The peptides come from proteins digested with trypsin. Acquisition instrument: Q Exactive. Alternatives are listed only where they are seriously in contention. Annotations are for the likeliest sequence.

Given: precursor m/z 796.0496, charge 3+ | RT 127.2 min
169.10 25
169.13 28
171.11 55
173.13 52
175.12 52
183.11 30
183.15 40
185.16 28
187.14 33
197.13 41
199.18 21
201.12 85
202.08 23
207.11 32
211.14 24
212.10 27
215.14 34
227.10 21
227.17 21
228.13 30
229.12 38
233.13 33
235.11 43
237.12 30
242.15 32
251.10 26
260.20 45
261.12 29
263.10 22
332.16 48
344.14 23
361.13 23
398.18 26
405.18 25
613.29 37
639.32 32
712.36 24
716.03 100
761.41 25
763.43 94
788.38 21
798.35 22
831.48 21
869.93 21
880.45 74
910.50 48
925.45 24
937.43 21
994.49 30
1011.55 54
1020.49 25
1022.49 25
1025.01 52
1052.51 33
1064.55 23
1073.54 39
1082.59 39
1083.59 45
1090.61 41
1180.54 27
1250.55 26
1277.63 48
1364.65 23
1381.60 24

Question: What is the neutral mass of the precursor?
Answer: Taking the proton mass 1.00728 off the m/z and then multiplying by 3 gives 2385.127 Da.

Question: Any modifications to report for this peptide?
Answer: No, there is none to report.

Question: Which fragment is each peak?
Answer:
y5	613.29
y6	712.36
y8	880.45
y9	994.49
y11	1277.63
y11^2	639.32
y12	1364.65
b2	229.12
b3	344.14
b7	788.38
a2	201.12
int PYA	332.16
int PWN	398.18

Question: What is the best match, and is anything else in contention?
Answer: IDDPYAISFSPWNPAVHEEAK [0.99]

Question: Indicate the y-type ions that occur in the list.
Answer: y5, y6, y8, y9, y11 and y12.

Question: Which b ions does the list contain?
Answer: b2, b3 and b7.

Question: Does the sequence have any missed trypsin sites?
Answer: No missed cleavages.